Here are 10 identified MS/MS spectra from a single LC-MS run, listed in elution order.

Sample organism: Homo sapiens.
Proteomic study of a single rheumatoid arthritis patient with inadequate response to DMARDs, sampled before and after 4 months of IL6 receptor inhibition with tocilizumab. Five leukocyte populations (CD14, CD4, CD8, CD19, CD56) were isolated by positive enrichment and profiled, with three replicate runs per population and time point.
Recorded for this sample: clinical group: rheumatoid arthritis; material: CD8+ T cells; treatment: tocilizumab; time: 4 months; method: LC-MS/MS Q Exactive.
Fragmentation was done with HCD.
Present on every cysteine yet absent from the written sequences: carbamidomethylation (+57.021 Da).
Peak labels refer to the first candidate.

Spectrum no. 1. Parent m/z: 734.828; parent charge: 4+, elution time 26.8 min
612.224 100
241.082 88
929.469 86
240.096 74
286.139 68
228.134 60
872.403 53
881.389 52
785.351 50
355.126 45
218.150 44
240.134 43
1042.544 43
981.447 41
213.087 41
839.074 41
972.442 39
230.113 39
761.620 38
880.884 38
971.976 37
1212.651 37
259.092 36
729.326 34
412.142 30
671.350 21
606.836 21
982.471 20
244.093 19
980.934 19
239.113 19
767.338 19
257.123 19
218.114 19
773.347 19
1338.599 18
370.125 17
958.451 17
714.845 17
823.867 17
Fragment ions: 218.11 [y2] | 785.35 [y8] | 773.35 [y15(2+)] | 823.87 [y16(2+)] | 880.88 [y17(2+)] | 980.93 [y19(2+)] | 286.14 [b3] | 767.34 [y8-H2O] | 972.44 [y19-NH3(2+)] | 881.39 [y17(2+)+i]
First choice: DAVQQDGFNSLNTAHATENHGTGNHTAQ selected as M+1 (0.90)
Bonds covered: 7 of 27
Source protein: Serine/threonine-protein phosphatase 2B catalytic subunit beta isoform (PPP3CB, P16298)
Protein's organism: Homo sapiens

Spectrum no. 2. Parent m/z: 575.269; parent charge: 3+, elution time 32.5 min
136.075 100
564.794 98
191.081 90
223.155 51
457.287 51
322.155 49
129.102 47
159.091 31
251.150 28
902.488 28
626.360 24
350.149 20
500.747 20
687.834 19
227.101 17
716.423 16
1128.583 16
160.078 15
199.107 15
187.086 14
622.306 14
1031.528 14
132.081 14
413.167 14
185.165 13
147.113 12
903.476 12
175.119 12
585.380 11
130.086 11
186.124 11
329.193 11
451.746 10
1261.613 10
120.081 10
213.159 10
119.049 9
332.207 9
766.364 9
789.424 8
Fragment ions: 147.11 [y1] | 457.29 [y4] | 585.38 [y5] | 716.42 [y6] | 902.49 [y8] | 451.75 [y8(2+)] | 1031.53 [y9] | 1128.58 [y10] | 564.79 [y10(2+)] | 622.31 [y11(2+)] | 687.83 [y12(2+)] | 350.15 [b2] | 129.10 [y1-H2O] | 130.09 [y1-NH3] | 322.16 [a2] | 199.11 [int(PE-CO)] | 227.10 [int(PE)] | 413.17 [int(PEGE)] | 136.08 [immonium Y] | 159.09 [immonium W]
First choice: YWMDPEGEMKPGRK (0.99)
Bonds covered: 9 of 13
Source protein: Activated RNA polymerase II transcriptional coactivator p15 (SUB1, P53999)
Protein's organism: Homo sapiens

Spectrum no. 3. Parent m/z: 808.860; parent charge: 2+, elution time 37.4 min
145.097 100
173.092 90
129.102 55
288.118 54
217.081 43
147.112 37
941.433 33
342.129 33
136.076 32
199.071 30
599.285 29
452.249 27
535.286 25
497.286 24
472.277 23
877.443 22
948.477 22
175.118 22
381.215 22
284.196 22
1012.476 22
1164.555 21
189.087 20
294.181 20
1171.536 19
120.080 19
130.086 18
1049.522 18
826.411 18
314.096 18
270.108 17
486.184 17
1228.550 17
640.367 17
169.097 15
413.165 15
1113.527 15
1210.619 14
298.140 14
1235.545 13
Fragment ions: 147.11 [y1] | 294.18 [y2] | 381.22 [y3] | 452.25 [y4] | 599.29 [y5] | 826.41 [y7] | 941.43 [y8] | 1012.48 [y9] | 1113.53 [y10] | 1228.55 [y11] | 173.09 [b2] | 288.12 [b3] | 129.10 [y1-H2O] | 130.09 [y1-NH3] | 535.29 [y5-CH4SO] | 877.44 [y8-CH4SO] | 948.48 [y9-CH4SO] | 1049.52 [y10-CH4SO] | 1164.56 [y11-CH4SO] | 270.11 [b3-H2O] | 486.18 [b5-H2O] | 145.10 [a2] | 189.09 [int(DT-CO)] | 199.07 [int(DT-H2O)] | 217.08 [int(DT)] | 120.08 [immonium F]
First choice: TADTDTADQVM(ox)ASFK (0.99)
Bonds covered: 12 of 14
Source protein: Alpha-actinin-1 (ACTN1, P12814)
Protein's organism: Homo sapiens

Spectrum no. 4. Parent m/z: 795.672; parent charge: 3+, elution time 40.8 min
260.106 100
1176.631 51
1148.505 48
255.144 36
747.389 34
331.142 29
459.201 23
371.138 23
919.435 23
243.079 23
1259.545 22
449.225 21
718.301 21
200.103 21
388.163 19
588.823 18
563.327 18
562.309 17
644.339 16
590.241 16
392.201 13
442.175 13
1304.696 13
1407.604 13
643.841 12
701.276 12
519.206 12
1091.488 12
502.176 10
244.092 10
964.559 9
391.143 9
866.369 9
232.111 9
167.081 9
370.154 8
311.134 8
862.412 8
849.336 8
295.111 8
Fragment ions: 255.14 [y2] | 392.20 [y3] | 449.23 [y4] | 562.31 [y5] | 747.39 [y8] | 862.41 [y9] | 919.44 [y10] | 1091.49 [y12] | 1148.51 [y13] | 1407.60 [y15] | 260.11 [b2] | 331.14 [b3] | 459.20 [b4] | 590.24 [b5] | 718.30 [b6] | 849.34 [b7] | 1259.55 [y14-NH3] | 243.08 [b2-NH3] | 442.18 [b4-NH3] | 701.28 [b6-NH3] | 232.11 [a2] | 200.10 [int(QA)] | 388.16 [int(QMQ)] | 391.14 [int(MQM)] | 519.21 [int(QMQM)]
First choice: MQAQMQMQMQGGDGDGGALGHHV selected as M+1 (0.90)
Bonds covered: 16 of 22
Source protein: Septin-2 (SEPTIN2, Q15019)
Protein's organism: Homo sapiens

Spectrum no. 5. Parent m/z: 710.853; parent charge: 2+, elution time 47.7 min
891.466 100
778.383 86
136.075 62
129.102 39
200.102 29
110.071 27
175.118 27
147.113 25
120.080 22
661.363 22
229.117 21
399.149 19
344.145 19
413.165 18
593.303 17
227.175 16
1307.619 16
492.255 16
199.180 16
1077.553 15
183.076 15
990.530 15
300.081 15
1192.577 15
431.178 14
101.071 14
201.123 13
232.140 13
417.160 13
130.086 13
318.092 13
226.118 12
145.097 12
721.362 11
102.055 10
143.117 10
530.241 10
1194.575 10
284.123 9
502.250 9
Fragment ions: 175.12 [y1] | 492.26 [y4] | 593.30 [y5] | 721.36 [y6] | 778.38 [y7] | 891.47 [y8] | 990.53 [y9] | 1307.62 [y12] | 229.12 [b2] | 344.15 [b3] | 431.18 [b4] | 530.24 [b5] | 413.17 [b4-H2O] | 201.12 [a2] | 502.25 [a5] | 300.08 [int(DDS-H2O)] | 318.09 [int(DDS)] | 417.16 [int(DDSV)] | 101.07 [immonium Q] | 136.08 [immonium Y]
First choice: IDDSVLGQTGPYR (0.99)
Bonds covered: 10 of 12
Source protein: Mitochondrial import inner membrane translocase subunit TIM44 (TIMM44, O43615)
Protein's organism: Homo sapiens

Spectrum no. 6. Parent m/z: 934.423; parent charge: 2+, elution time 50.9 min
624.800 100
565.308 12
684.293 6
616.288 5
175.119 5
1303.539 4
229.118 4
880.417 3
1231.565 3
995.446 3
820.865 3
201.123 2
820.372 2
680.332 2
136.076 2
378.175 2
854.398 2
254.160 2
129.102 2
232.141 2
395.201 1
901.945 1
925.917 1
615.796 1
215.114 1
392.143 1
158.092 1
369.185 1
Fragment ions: 175.12 [y1] | 232.14 [y2] | 395.20 [y3] | 565.31 [y5] | 680.33 [y6] | 880.42 [y8] | 995.45 [y9] | 624.80 [y11(2+)] | 820.37 [y14(2+)] | 229.12 [b2] | 1303.54 [b11] | 158.09 [y1-NH3] | 215.11 [y2-NH3] | 378.18 [y3-NH3] | 1231.57 [y11-NH3] | 615.80 [y11-H2O(2+)] | 616.29 [y11-NH3(2+)] | 201.12 [a2] | 925.92 [prec-NH3(2+)] | 254.16 [int(PR)] | 369.19 [int(DPR)] | 392.14 [int(FED)] | 684.29 [int(PRDAED)] | 136.08 [immonium Y]
First choice: VEFEDPRDAEDAVYGR (0.99)
Bonds covered: 9 of 15
Source protein: Serine/arginine-rich splicing factor 1 (SRSF1, Q07955)
Protein's organism: Homo sapiens

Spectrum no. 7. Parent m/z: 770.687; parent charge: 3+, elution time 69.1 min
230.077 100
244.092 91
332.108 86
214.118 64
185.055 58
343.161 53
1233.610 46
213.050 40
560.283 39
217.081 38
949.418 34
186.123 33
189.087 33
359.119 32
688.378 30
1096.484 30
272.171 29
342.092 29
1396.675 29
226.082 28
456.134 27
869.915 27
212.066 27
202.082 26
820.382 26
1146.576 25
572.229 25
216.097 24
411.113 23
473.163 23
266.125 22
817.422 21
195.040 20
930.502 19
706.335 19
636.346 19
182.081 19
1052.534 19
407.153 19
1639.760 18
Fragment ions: 182.08 [y1] | 560.28 [y4] | 688.38 [y5] | 817.42 [y6] | 930.50 [y7] | 1146.58 [y9] | 1233.61 [y10] | 1396.68 [y11] | 1639.76 [y13] | 820.38 [y13(2+)] | 869.92 [y14(2+)] | 230.08 [b2] | 359.12 [b3] | 473.16 [b4] | 572.23 [b5] | 212.07 [b2-H2O] | 213.05 [b2-NH3] | 342.09 [b3-NH3] | 456.13 [b4-NH3] | 202.08 [a2] | 186.12 [int(NV-CO)] | 189.09 [int(SE-CO)] | 214.12 [int(NV)] | 216.10 [int(NE-CO)] | 217.08 [int(SE)] | 226.08 [int(NE-H2O)] | 244.09 [int(NE)] | 266.13 [int(HQ)] | 343.16 [int(ENV)] | 407.15 [int(NEY)]
First choice: DNENVVNEYSSELEKHQLY (0.99)
Bonds covered: 13 of 18
Source protein: Fibrinogen beta chain (FGB, P02675)
Protein's organism: Homo sapiens

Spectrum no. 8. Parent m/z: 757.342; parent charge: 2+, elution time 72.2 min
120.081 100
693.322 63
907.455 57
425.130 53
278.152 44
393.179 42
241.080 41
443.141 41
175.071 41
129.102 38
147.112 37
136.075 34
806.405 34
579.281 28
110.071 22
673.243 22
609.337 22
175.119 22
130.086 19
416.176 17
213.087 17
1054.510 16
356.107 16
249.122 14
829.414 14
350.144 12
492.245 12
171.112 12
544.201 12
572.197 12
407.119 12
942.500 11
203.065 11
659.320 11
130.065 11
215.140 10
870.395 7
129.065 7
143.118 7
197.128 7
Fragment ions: 147.11 [y1] | 278.15 [y2] | 393.18 [y3] | 492.25 [y4] | 579.28 [y5] | 693.32 [y6] | 806.41 [y7] | 907.46 [y8] | 129.10 [y1-H2O] | 130.09 [y1-NH3] | 241.08 [b2-NH3] | 356.11 [b3-NH3] | 443.14 [b4-NH3] | 175.07 [int(N(deam)S-CO)] | 197.13 [int(TI-H2O)] | 203.07 [int(N(deam)S)] | 215.14 [int(TI)] | 249.12 [int(FT)] | 416.18 [int(NSVD)] | 120.08 [immonium F]
First choice: QEN(deam)SFTINSVDMK (0.95)
Bonds covered: 8 of 12
Source protein: Platelet endothelial cell adhesion molecule (PECAM1, P16284)
Protein's organism: Homo sapiens

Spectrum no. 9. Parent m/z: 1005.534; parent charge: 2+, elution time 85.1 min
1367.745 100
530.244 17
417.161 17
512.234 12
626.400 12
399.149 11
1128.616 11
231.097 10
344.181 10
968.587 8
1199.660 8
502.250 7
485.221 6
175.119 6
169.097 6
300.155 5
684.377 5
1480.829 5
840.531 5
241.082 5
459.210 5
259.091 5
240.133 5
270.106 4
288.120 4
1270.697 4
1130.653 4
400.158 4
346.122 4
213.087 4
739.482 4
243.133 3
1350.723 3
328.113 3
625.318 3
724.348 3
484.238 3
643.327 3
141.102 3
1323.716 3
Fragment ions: 175.12 [y1] | 626.40 [y6] | 739.48 [y7] | 840.53 [y8] | 968.59 [y10] | 1128.62 [y11] | 1199.66 [y12] | 1270.70 [y13] | 1367.75 [y14] | 684.38 [y14(2+)] | 1480.83 [y15] | 288.12 [b3] | 417.16 [b4] | 530.24 [b5] | 643.33 [b6] | 1350.72 [y14-NH3] | 270.11 [b3-H2O] | 399.15 [b4-H2O] | 512.23 [b5-H2O] | 625.32 [b6-H2O] | 502.25 [a5] | 141.10 [int(PA-CO)] | 169.10 [int(PA)] | 213.09 [int(TE-H2O)] | 231.10 [int(TE)] | 240.13 [int(PAA)] | 243.13 [int(EL)] | 328.11 [int(DTE-H2O)] | 344.18 [int(TEL)] | 346.12 [int(DTE)] | 459.21 [int(DTEL)]
First choice: ADTELIPAACGATLPALGLR (0.99)
Bonds covered: 12 of 19
Source protein: Valine--tRNA ligase (VARS1, P26640)
Protein's organism: Homo sapiens

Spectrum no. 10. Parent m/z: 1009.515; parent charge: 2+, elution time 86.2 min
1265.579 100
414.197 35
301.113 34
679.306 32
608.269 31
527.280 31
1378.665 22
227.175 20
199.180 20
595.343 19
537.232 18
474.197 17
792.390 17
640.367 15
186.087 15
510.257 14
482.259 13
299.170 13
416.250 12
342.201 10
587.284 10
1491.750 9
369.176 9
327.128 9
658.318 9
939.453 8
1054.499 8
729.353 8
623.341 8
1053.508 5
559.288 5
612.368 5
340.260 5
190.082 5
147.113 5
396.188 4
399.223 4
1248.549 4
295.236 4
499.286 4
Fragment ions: 147.11 [y1] | 537.23 [y4] | 608.27 [y5] | 679.31 [y6] | 792.39 [y7] | 939.45 [y8] | 1053.51 [y9] | 1265.58 [y11] | 1378.67 [y12] | 1491.75 [y13] | 227.18 [b2] | 342.20 [b3] | 399.22 [b4] | 527.28 [b5] | 640.37 [b6] | 1248.55 [y11-NH3] | 510.26 [b5-NH3] | 623.34 [b6-NH3] | 199.18 [a2] | 499.29 [a5] | 612.37 [a6] | 186.09 [int(GQ)] | 299.17 [int(GQL)] | 301.11 [int(DGQ)] | 327.13 [int(PDN)] | 414.20 [int(LDGQ)] | 474.20 [int(PDNF)] | 587.28 [int(PDNFI)] | 658.32 [int(PDNFIA)]
First choice: LLDGQLLPDNFIAACTEK (0.99)
Bonds covered: 13 of 17
Source protein: S-formylglutathione hydrolase (ESD, P10768)
Protein's organism: Homo sapiens